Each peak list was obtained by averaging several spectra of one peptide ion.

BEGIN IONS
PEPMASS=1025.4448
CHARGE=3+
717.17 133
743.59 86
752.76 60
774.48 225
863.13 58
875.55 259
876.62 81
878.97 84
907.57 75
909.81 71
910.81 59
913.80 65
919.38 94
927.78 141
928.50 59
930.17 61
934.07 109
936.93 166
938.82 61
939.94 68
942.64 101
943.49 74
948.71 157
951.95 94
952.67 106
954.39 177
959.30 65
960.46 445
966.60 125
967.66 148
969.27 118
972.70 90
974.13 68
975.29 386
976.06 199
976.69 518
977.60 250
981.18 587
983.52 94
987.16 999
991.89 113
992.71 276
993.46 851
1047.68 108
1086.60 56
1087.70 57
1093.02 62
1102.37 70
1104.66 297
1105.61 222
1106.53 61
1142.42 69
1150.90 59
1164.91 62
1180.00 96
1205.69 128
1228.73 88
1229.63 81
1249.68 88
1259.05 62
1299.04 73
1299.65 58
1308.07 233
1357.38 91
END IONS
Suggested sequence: no confident match

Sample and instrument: Organism: Plasmodium falciparum. Fragmentation mode: CID. Expect fragment mass errors of up to 0.5 m/z.